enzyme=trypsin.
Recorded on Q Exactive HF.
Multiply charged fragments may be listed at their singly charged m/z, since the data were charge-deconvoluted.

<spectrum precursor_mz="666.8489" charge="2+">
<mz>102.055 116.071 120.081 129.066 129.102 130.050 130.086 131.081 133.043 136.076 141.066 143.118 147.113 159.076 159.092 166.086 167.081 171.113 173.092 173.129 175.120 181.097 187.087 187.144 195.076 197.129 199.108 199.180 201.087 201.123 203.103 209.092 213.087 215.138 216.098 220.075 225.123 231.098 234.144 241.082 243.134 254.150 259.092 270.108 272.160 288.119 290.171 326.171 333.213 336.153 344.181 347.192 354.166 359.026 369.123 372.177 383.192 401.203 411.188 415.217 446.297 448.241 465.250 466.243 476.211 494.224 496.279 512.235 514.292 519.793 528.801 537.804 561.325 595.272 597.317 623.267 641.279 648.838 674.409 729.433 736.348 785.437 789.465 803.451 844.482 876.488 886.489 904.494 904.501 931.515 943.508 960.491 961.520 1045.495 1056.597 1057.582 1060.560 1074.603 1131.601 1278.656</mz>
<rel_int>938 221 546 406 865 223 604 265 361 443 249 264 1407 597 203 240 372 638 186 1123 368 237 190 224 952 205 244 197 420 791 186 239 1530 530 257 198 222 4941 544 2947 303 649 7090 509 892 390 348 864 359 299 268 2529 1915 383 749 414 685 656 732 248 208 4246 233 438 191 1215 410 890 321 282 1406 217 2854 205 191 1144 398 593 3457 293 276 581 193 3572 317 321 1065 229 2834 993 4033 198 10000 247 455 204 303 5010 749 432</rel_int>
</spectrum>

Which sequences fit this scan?
  EELGTELLTGE(+14.02)K (prob. 0.90)

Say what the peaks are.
{"a(1)": 102.055, "y(1)-H2O": 129.102, "y(1)-NH3": 130.086, "internal GT-CO": 131.081, "internal GT-H2O": 141.066, "internal LG-CO": 143.118, "y(1)": 147.113, "internal GT": 159.076, "internal LG": 171.113, "internal GE(+14.02)-CO": 173.092, "internal LT-CO": 187.144, "internal LT-H2O": 197.129, "internal GE(+14.02)": 201.087, "internal LT": 215.138, "internal EL-H2O": 225.123, "a(2)": 231.098, "b(2)-H2O": 241.082, "internal EL": 243.134, "b(2)": 259.092, "internal GTE-H2O": 270.108, "y(2)-H2O": 272.160, "internal GTE": 288.119, "y(2)": 290.171, "a(3)": 344.181, "y(3)": 347.192, "b(3)-H2O": 354.166, "b(3)": 372.177, "internal ELGT": 401.203, "b(4)-H2O": 411.188, "internal LTGE(+14.02)": 415.217, "y(4)": 448.241, "b(5)-H2O": 512.235, "y(10)-H2O^2+": 528.801, "y(10)^2+": 537.804, "y(5)": 561.325, "b(6)-H2O": 641.279, "y(6)": 674.409, "y(7)-H2O": 785.437, "y(7)": 803.451, "y(8)-H2O": 886.489, "y(8)": 904.501, "y(9)-H2O": 943.508, "y(9)": 961.520, "y(10)-H2O": 1056.597, "y(10)-NH3": 1057.582, "y(10)": 1074.603}

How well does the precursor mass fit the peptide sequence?
A theoretical m/z of 666.8483 puts the error at +0.9 ppm.

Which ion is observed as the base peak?
m/z 961.520 is assigned as y(9), that is, the last 9 residues (GTELLTGEK), charge 1+.

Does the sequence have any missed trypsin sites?
Zero.

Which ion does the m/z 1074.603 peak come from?
The ion y(10) accounts for m/z 1074.603: the last 10 residues (LGTELLTGEK), charge 1+.